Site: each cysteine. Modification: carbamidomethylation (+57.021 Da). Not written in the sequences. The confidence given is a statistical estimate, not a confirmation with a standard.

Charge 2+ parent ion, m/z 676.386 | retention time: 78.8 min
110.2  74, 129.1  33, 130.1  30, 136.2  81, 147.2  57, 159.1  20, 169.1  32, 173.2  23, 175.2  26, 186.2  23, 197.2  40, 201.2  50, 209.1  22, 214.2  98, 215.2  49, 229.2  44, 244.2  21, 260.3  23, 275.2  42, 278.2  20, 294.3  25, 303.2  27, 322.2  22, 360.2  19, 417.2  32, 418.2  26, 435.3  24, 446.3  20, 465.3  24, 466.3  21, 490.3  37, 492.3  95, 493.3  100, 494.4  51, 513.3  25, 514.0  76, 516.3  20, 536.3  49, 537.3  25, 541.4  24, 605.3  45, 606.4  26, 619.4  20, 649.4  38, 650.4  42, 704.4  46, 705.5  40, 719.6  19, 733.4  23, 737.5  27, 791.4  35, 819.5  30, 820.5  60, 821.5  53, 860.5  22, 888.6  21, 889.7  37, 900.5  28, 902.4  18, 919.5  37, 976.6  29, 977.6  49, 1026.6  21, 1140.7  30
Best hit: VNYGVTLLPTFK (prob. 0.99)
Modified residues: none; Chemical formula: C65H102N14O17; Monoisotopic mass: 1350.7547 Da; Matched intensity: 28%; Backbone bonds with an ion: 6 of 11; Order taken from the database: V1-N2, Y3-V5, T6-L7, P9-T10
Matched peaks: b2 = 214.2, y4 = 492.3, Imm-Y = 136.2, y1 = 147.2, y5 = 605.3, b2-NH3 = 197.2, y1-H2O = 129.1, b4-NH3 = 417.2, y7 = 819.5, y8-H2O = 900.5, y2 = 294.3, a2 = 186.2, b8 = 860.5, b5-NH3 = 516.3, b3-NH3 = 360.2

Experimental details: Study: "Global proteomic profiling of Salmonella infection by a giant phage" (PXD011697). Sample organism: Salmonella phage SPN3US. The study asks whether mass spectrometry can characterise the proteome of the giant Salmonella phage SPN3US during liquid infection of Salmonella Typhimurium. Cultures were infected with phage or mock-infected with buffer and sampled at several time points after infection. Whole-cell proteins were separated by SDS-PAGE and each lane was cut into slices for LC-MS/MS. Conditions of this sample: material: cells; medium: M9CA medium with glucose. Cleaved with trypsin. The instrument in this experiment was Orbitrap Fusion Lumos. MS2 resolution: low (0.5 m/z tolerance).